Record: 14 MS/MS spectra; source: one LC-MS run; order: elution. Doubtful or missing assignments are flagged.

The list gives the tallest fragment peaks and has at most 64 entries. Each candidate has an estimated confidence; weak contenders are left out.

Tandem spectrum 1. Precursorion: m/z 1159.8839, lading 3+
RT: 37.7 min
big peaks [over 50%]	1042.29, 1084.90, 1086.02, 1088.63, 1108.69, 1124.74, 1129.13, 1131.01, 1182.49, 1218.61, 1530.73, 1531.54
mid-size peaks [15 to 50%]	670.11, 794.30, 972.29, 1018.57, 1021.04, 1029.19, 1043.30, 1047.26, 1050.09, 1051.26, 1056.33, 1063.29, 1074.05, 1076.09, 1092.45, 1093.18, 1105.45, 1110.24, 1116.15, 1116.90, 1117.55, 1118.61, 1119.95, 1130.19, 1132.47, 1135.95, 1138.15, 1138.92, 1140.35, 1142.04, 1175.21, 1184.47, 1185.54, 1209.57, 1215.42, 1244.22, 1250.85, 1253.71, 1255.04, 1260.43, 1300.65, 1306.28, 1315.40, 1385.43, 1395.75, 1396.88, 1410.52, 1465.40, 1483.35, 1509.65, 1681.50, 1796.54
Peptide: GGTGGSPGSSSSSGSSREDSAPVTTVAAAGQVQQQQR via the M+1 peak
Assignment confidence: 20%
Runners-up: PGTLYVYIIYGMYFC(cam)M(ox)NISSQGDGAC(cam)VLLR - 15%
Peaks accounted for, assuming the first: 1184.47: y11+ | 1410.52: y28++ | 1530.73: y31++ | 1021.04: y31+++ | 1050.09: y32+++ | 1063.29: b14+ | 1047.26: b24++ | 1182.49: b27++ | 1253.71: b29++ | 1395.75: b32++ | 670.11: y5-NH3+ | 1042.29: y9+ or y20++ | 1681.50: y35++ or y16+ | 1185.54: y11+ isotope

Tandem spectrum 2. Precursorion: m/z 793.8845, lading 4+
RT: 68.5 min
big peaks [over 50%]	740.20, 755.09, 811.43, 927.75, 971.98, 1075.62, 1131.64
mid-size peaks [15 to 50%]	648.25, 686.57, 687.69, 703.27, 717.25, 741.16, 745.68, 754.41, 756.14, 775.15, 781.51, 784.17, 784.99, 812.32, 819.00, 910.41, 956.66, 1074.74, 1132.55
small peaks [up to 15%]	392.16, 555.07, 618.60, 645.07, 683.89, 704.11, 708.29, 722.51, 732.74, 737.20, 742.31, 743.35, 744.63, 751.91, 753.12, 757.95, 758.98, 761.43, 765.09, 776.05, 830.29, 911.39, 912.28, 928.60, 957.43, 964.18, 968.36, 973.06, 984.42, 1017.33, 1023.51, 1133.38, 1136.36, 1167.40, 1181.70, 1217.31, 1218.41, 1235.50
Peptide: FGSFHSPALEDADFDGKPMVLVAGQYSTGK via the M+1 peak
Assignment confidence: 90%
Residues whose order the peaks leave open: F1-F14, G16-V20, G24-Q25, S27-K30
Peaks accounted for: 392.16: y4+ | 555.07: y5+ | 740.20: y7+ | 811.43: y8+ | 910.41: y9+ | 1023.51: y10+ | 761.43: b14++ | 819.00: b15++ | 717.25: b20+++ | 1131.64: b21++ | 755.09: b21+++ | 927.75: b26+++ | 741.16: y7+ isotope | 812.32: y8+ isotope

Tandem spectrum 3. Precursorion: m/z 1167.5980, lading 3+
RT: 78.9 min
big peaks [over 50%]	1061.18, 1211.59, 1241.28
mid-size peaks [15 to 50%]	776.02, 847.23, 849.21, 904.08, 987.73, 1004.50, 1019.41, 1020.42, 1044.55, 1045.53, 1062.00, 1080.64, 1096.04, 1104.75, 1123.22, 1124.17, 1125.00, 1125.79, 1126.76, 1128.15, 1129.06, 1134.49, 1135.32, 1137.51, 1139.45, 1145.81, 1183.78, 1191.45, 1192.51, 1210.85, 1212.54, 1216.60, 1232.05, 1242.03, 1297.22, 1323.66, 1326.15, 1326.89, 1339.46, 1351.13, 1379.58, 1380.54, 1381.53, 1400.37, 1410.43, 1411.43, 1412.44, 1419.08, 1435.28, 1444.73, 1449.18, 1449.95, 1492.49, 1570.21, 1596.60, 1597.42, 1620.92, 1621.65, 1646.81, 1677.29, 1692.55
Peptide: SFQHLLQTLNRPDSELQLSTGN(deam)GLFVNNDLK via the M+1 peak
Assignment confidence: 90%
Residues whose order the peaks leave open: S1-L5, L6-Q7, T8-L9, N10-D13, S14-Q17, G23-L24, F25-V26, N27-L30
Peaks accounted for: 1019.41: y9+ | 1134.49: y10+ | 1191.45: y11+ | 1379.58: y13+ | 1216.60: y22++ | 1323.66: y24++ | 1444.73: y26++ | 776.02: b13++ | 1004.50: b17++ | 1061.18: b18++ | 1104.75: b19++ | 1183.78: b21++ | 1241.28: b22++ | 1326.15: b24++ | 1449.18: b26++ | 1677.29: b30++ | 1232.05: b22-H2O++ | 849.21: y7+ or y23+++ | 1620.92: b29++ or y15+ | 1192.51: y11+ isotope | 1380.54: y13+ isotope

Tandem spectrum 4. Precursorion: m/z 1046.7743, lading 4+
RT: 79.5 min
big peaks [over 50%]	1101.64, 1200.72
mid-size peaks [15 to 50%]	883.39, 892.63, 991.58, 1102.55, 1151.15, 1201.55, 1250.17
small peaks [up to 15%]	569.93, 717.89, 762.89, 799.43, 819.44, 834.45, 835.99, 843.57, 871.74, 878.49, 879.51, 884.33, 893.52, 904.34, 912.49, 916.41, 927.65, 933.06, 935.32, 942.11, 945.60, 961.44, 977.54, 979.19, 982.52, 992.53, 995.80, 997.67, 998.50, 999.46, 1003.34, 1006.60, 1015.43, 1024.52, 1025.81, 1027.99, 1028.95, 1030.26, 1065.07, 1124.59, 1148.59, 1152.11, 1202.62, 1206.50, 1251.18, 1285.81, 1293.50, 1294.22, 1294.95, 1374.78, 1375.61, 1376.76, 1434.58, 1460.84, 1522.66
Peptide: VILKEPDLQDLGIYSVVVPDADEDTSASHTLTEEELNK via the M+1 peak
Assignment confidence: 40%
Runners-up: VILKEPDLQDLGIYSVVVPDADEDTSASHTLTEEELN(deam)K - 15%
Peaks accounted for, assuming the first: 1101.64: y20++ | 1151.15: y21++ | 1200.72: y22++ | 1250.17: y23++ | 1293.50: y24++ | 1375.61: y25++ | 892.63: b16++ | 942.11: b17++ | 991.58: b18++

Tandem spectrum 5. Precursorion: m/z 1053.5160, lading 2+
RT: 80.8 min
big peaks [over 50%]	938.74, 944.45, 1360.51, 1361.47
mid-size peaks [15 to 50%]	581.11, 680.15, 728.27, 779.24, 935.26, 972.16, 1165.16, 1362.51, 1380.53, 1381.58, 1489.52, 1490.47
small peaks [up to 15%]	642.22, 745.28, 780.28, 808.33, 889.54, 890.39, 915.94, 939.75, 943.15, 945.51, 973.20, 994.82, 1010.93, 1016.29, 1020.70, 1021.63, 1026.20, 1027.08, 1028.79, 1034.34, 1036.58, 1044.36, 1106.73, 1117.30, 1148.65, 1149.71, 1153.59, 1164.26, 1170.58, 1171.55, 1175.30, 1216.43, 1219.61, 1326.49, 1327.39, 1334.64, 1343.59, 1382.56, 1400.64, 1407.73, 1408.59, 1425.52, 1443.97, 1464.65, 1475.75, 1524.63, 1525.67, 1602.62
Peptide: GMSLNLEPDNVGVVVFGN(deam)DK via the M+1 peak
Assignment confidence: 90%
Residues whose order the peaks leave open: G1-N5, P8-N10, G12-V13, F16-K20
Peaks accounted for: 581.11: y5+ | 680.15: y6+ | 779.24: y7+ | 935.26: y9+ | 1034.34: y10+ | 1360.51: y13+ | 1489.52: y14+ | 1602.62: y15+ | 1326.49: b13+ | 1425.52: b14+ | 1524.63: b15+ | 1016.29: y10-H2O+ | 1343.59: y13-NH3+ | 728.27: b7-NH3+ | 745.28: b7+ or y14++ | 780.28: y7+ isotope | 1327.39: b13+ isotope | 1361.47: y13+ isotope | 1490.47: y14+ isotope | 1525.67: b15+ isotope

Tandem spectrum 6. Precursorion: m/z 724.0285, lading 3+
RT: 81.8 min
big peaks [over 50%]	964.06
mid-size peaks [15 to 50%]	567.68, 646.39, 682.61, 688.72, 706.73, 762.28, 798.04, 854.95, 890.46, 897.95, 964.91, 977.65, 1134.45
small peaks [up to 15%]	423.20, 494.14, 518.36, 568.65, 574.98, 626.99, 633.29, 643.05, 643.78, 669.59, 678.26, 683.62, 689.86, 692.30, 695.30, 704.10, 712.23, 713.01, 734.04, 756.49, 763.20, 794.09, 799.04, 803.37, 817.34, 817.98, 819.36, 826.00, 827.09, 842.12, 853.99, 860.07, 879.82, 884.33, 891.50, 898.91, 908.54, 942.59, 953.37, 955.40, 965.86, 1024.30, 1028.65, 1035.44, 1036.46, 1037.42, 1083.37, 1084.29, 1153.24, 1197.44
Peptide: KIEFEQFLPMMQ(deam)AISNNK via the M+1 peak
Assignment confidence: 80%
Runners-up: KIEFEQ(deam)FLPMMQ(deam)AISNNK - 10%
Peaks accounted for, assuming the first: 646.39: y6+ | 1134.45: y10+ | 567.68: y10++ | 964.06: y16++ | 1035.44: b8+ | 798.04: b13++ | 897.95: b15++ | 688.72: b11-H2O++ or y12-H2O++ | 762.28: b12++ or y13++

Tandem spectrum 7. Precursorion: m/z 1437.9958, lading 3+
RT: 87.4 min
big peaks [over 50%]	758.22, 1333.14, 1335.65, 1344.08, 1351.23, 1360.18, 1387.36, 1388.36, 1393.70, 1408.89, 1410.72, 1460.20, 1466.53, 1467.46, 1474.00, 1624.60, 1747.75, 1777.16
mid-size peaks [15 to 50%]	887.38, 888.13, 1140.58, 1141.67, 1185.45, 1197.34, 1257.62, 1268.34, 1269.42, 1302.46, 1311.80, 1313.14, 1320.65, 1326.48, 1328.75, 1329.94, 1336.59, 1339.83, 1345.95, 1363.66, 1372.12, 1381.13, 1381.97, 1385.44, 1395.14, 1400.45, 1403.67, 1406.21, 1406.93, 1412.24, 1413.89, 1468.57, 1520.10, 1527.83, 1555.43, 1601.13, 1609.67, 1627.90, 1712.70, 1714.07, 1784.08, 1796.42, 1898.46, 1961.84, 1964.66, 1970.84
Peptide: EMQENDASM(ox)QNVVFDYLHATAFQ(deam)GTPLAQAVEGPSENVR via the M+1 peak
Assignment confidence: 75%
Peaks accounted for: 758.22: y7+ | 887.38: y8+ | 1185.45: y11+ | 1466.53: y14+ | 1624.60: y16+ | 1460.20: y27++ | 1747.75: y32++ | 1961.84: y36++ | 1351.23: y37+++ | 1344.08: b23++ | 1627.90: b29++ | 1712.70: b31++ | 1777.16: b32++ | 1363.66: b24-H2O++ | 1467.46: y14+ isotope

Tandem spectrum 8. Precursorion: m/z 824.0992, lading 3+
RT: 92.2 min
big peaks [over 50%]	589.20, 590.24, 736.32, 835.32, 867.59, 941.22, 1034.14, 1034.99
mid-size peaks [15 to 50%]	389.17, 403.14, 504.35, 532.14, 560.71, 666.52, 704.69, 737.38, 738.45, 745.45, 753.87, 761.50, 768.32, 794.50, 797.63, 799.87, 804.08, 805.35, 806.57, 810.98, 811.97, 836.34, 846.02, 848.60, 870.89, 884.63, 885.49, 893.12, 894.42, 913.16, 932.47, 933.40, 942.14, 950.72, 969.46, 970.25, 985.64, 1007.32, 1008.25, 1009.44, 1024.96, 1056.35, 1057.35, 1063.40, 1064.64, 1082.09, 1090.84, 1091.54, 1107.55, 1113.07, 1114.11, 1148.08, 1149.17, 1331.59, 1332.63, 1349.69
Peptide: GHMLADVVAIIGTQDIVFGEIDR via the M+1 peak
Assignment confidence: 90%
Residues whose order the peaks leave open: G1-A9, G12-Q14, I21-D22
Peaks accounted for: 403.14: y3+ | 532.14: y4+ | 589.20: y5+ | 736.32: y6+ | 835.32: y7+ | 1063.40: y9+ | 1349.69: y12+ | 894.42: b9+ | 504.35: b10++ | 560.71: b11++ | 761.50: b15++ | 867.59: b17++ | 941.22: b18++ | 969.46: b19++ | 1034.14: b20++ | 1148.08: b22++ | 1331.59: y12-H2O+ | 805.35: b8-H2O+ | 1024.96: b20-H2O++ | 590.24: y5+ isotope | 737.38: y6+ isotope | 836.34: y7+ isotope | 1332.63: y12-H2O+ isotope

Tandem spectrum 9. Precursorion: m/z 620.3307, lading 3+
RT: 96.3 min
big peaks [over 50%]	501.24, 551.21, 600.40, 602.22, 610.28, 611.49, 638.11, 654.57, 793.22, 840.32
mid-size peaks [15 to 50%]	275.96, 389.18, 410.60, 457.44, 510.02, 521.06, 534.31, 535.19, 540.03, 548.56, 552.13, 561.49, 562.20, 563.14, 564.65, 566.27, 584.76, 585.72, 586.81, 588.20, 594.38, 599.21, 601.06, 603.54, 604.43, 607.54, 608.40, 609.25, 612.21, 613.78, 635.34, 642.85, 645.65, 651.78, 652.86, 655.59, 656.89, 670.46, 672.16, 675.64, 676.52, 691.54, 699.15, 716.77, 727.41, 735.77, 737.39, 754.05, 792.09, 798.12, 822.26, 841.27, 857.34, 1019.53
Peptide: FQIPSVFTVCVSYLQK
Assignment confidence: 99%
Error: +0.2 ppm | Residues whose order the peaks leave open: F1-Q2, P4-V6, T8-V9, Y13-L14
Peaks accounted for: 551.21: y4+ | 638.11: y5+ | 737.39: y6+ | 840.32: y7+ | 521.06: y9++ | 594.38: y10++ | 735.77: y13++ | 275.96: b2+ | 389.18: b3+ | 672.16: b6+ | 1019.53: b9+ | 510.02: b9++ | 562.20: b10++ | 611.49: b11++ | 654.57: b12++ | 793.22: b14++ | 857.34: b15++ | 501.24: b9-H2O++ | 552.13: y4+ isotope | 841.27: y7+ isotope

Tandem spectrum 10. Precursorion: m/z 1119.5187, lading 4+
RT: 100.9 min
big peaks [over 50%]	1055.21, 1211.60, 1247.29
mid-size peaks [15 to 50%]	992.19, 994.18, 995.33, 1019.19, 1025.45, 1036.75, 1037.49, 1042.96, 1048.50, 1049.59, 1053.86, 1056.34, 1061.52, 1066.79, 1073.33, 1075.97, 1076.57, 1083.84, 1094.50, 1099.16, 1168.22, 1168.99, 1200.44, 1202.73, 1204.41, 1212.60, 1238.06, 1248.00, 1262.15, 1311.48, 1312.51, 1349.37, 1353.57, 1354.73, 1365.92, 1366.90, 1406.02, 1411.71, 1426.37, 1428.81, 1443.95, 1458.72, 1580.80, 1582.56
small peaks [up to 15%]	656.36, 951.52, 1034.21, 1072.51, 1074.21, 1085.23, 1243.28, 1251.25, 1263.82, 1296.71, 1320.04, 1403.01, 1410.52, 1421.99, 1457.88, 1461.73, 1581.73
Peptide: TSVSEMLETLSDDDFVNVASFNSNAQDVSC(cam)FQHLVQAN(deam)VR
Assignment confidence: 25%
Runners-up: TSVSEMLETLSDDDFVNVASFNSNAQDVSC(cam)FQHLVQ(deam)ANVR - 15%; TSVSEMLETLSDDDFVNVASFNSNAQDVSC(cam)FQ(deam)HLVQANVR - 15%; TSVSEMLETLSDDDFVNVASFNSN(deam)AQDVSC(cam)FQHLVQANVR - 10%
Peaks accounted for, assuming the first: 994.18: y17++ | 1037.49: y18++ | 1094.50: y19++ | 1168.22: y20++ | 1211.60: y21++ | 1247.29: y22++ | 1296.71: y23++ | 1353.57: y24++ | 1200.44: y32+++ | 992.19: b18++ | 1048.50: y9-NH3+

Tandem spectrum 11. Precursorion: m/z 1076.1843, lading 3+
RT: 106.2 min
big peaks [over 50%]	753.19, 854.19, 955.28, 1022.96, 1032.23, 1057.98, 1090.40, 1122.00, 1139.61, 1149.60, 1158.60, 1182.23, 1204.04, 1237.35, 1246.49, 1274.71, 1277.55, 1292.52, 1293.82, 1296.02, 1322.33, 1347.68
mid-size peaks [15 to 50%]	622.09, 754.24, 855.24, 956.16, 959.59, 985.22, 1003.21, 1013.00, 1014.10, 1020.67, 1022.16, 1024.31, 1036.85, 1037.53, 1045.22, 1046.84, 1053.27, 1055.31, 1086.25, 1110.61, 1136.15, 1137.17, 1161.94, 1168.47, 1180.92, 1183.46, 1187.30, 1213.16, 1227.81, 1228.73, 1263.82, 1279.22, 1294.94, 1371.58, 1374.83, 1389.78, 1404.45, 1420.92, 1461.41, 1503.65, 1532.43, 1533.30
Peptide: VIITEIDPINALQAAMEGYEVTTMDEAC(cam)K via the M+1 peak
Assignment confidence: 85%
Residues whose order the peaks leave open: V1-I6, D7-A11, A14-M16, E17-Y19, D25-K29
Peaks accounted for: 622.09: y5+ | 753.19: y6+ | 854.19: y7+ | 955.28: y8+ | 1532.43: y13+ | 1024.31: y18++ | 1279.22: y23++ | 1292.52: b12+ | 1420.92: b13+ | 1022.16: b19++ | 1086.25: b20++ | 1136.15: b21++ | 1237.35: b23++ | 754.24: y6+ isotope | 855.24: y7+ isotope | 956.16: y8+ isotope | 1533.30: y13+ isotope

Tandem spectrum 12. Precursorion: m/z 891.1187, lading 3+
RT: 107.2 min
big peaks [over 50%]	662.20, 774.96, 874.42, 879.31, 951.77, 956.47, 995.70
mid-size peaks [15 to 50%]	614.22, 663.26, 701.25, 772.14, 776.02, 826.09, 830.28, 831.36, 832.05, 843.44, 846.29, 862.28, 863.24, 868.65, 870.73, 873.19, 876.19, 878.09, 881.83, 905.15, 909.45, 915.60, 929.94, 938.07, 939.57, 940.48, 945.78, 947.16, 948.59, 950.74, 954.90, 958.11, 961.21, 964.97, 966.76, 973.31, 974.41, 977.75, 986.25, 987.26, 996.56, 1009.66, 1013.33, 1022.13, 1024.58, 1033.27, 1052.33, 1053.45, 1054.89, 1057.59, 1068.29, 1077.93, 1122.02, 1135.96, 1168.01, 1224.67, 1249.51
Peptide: NLGNSC(cam)YLNSVVQVLFSIPDFQR via the M+1 peak
Assignment confidence: 45%
Peaks accounted for: 662.20: y5+ | 862.28: y7+ | 1009.66: y8+ | 1013.33: y17++ | 831.36: b15++ | 905.15: b16++ | 948.59: b17++ | 939.57: b17-H2O++ | 663.26: y5+ isotope

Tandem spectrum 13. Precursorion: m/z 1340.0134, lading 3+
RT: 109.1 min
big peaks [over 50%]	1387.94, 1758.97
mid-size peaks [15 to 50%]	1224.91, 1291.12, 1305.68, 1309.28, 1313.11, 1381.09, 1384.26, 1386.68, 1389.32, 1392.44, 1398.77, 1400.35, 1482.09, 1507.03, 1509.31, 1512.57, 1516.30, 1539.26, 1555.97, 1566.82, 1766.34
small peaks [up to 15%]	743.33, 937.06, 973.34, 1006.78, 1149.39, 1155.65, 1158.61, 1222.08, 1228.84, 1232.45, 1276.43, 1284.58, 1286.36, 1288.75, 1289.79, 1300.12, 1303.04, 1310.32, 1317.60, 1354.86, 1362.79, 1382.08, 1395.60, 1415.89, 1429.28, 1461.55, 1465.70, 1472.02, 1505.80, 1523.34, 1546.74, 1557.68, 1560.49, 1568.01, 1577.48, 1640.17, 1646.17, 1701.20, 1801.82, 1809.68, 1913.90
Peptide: ASLEGN(deam)LAETENRYC(cam)VQLSQIQGLIGSVEEQLAQLR
Assignment confidence: 30%
Peaks accounted for: 1512.57: y14+ | 1516.30: y26++ | 1566.82: y27++ | 1149.39: y30+++ | 1809.68: y32++ | 1386.68: b13+ | 1395.60: b25++ | 1646.17: b30++ | 1766.34: b32++ | 1801.82: b33++

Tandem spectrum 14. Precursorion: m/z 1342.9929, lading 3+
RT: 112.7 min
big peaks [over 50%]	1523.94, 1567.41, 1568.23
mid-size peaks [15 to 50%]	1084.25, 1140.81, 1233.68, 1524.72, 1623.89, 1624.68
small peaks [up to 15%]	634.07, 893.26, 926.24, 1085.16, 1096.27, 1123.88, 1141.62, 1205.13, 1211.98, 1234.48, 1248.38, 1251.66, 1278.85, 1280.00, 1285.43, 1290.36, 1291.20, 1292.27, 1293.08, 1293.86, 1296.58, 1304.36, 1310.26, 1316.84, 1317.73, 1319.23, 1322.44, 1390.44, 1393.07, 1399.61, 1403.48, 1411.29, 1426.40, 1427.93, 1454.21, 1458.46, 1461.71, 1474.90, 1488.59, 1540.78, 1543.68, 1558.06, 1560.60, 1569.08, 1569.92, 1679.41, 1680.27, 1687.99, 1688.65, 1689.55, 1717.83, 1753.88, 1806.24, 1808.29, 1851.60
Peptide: EEDFMQLSPQELISVISNDSLNVEKEEVVFEAVMK via the M+1 peak
Assignment confidence: 90%
Residues whose order the peaks leave open: E1-F4, P9-Q10, E11-L12, S14-V15, S17-K35
Peaks accounted for: 1084.25: y19++ | 1140.81: y20++ | 1233.68: y22++ | 1290.36: y23++ | 1411.29: y25++ | 1523.94: y27++ | 1567.41: y28++ | 1623.89: y29++ | 1687.99: y30++ | 1753.88: y31++ | 893.26: b7+ | 1560.60: b13+

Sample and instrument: The peptides result from digestion with trypsin. The method of fragmentation was CID. Fragment m/z values are accurate only to about 0.5.